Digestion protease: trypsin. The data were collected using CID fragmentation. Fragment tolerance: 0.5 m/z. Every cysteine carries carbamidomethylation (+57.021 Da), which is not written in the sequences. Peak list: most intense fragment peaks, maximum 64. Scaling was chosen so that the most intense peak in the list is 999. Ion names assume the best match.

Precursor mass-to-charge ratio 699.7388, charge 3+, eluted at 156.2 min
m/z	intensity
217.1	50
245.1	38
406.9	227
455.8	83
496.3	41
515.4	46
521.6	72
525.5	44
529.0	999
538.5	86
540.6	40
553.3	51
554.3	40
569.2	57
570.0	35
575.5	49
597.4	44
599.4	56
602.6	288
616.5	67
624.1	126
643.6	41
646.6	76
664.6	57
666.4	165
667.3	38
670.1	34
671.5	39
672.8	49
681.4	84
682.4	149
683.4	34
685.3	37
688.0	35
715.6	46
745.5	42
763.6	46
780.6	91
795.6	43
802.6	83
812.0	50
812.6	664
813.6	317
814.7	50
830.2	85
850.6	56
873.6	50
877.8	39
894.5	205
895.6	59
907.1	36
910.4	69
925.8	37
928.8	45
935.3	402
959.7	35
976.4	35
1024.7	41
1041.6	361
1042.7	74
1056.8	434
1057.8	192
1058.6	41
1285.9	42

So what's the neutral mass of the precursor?
The calculation (m/z − 1.00728) × 3 returns 2096.195 Da.

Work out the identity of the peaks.
406.9 y8^2; 515.4 y5; 529.0 y10^2; 538.5 b5; 602.6 y11^2; 616.5 y6; 643.6 b11^2; 666.4 b6; 667.3 b6 iso1; 715.6 y7; 780.6 y14^2; 795.6 y8-NH3; 812.6 y8; 813.6 y8 iso1; 830.2 y15^2; 894.5 b8; 895.6 b8 iso1; 935.3 y17^2; 959.7 y9; 1041.6 b9; 1042.7 b9 iso1; 1056.8 y10; 1057.8 y10 iso1; 1285.9 b11

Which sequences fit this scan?
DLPIVQDLFPFPVTAAILK
Confidence: 99%

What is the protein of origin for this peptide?
3'-5' exonuclease DinG (dinG, P54394), residues 326 to 344.